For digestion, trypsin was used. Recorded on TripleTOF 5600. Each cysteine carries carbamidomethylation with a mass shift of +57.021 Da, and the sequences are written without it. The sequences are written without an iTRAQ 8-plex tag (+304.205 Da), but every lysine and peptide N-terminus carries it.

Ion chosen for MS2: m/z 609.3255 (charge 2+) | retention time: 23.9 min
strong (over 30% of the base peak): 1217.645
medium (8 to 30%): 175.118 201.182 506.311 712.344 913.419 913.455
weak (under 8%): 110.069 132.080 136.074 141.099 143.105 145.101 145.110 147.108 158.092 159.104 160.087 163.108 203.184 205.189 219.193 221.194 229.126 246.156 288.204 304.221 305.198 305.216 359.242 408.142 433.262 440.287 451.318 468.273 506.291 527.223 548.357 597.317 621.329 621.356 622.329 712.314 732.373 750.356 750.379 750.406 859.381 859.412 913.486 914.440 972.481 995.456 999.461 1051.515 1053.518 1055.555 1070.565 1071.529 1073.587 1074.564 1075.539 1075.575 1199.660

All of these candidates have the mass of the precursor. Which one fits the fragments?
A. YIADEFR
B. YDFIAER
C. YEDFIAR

Selected: C, YEDFIAR. Matched ions (b and y): 3 for A, 3 for B and 11 for C.

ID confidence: confident
Annotation: imm(Y) (136.074), y1-NH3 (158.092), y1 (175.118), y2-NH3 (229.126), y2 (246.156), y3 (359.242), a1 (440.287), b1 (468.273), y4 (506.311), b2 (597.317), y5 (621.329), b3 (712.344), y6-H2O (732.373), y6 (750.379), b4 (859.412), b5 (972.481), precursor (1217.645)